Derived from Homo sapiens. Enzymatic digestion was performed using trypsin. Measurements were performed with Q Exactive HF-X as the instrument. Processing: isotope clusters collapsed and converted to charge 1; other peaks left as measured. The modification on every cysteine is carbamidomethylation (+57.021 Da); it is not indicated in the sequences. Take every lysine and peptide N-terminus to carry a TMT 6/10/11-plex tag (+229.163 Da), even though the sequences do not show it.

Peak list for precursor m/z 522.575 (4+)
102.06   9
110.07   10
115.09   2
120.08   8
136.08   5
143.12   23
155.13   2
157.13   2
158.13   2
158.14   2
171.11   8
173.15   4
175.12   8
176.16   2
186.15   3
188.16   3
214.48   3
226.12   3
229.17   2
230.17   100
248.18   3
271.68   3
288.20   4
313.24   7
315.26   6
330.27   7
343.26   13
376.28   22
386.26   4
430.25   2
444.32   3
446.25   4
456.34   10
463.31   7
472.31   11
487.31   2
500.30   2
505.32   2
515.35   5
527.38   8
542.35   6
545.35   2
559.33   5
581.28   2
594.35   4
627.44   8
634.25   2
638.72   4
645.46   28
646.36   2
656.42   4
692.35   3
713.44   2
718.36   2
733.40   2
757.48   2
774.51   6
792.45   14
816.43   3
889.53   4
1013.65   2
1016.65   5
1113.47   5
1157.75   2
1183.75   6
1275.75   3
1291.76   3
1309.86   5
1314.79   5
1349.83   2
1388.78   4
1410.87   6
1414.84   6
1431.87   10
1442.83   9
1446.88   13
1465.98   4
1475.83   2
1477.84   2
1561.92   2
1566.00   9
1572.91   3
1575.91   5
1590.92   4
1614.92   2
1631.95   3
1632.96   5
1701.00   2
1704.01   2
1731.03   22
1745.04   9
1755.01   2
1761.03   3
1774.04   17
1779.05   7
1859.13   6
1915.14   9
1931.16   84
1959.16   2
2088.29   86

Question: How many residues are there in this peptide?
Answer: 12 residues.

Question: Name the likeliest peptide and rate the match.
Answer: LIAEGNKEELRK, near certain, 99%

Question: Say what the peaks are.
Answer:
102.06	Imm-E
230.17	tag ion
315.26	a1
343.26	b1
376.28	y1
456.34	b2
515.35	y2-NH3
527.38	b3
645.46	y3
656.42	b4
713.44	b5
757.48	y4-NH3
774.51	y4
1414.84	y8-NH3
1431.87	y8
1442.83	b9
1614.92	y10-NH3
1631.95	y10
1632.96	y10 isotope
1745.04	y11

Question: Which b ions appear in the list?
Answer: b1, b2, b3, b4, b5 and b9.

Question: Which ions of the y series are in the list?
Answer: y1, y3, y4, y8, y10 and y11.

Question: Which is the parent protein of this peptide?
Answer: Phosphopentomutase (PGM2, Q96G03), residues 38 to 49.

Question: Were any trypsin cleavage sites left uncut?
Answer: After K7 and R11; 2 in total.